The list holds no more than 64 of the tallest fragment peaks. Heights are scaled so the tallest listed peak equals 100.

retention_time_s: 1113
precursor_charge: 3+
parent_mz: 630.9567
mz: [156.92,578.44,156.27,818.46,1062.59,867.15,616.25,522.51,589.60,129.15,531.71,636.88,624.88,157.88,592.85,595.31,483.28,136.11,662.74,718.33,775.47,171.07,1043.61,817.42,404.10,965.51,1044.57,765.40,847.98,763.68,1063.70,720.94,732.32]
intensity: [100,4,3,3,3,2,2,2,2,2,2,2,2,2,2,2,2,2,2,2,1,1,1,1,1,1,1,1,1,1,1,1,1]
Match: GTPSSSDSEPEGELGKEGK [0.60]; or something else [0.40]
Neutral mass: 1889.848 Da
Peak assignments:
ion	m/z
y10^2	522.51
y16^2	818.46
y17^2	867.15

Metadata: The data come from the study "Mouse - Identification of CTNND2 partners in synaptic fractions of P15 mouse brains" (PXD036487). Derived from Mus musculus. The sample: strain: Swiss; material: brain synaptic membrane fraction; time: postnatal day 15. Proteins were digested with trypsin. Instrument and fragmentation method: Orbitrap Fusion, HCD. Low-resolution MS/MS; allow 0.5 m/z on fragment masses.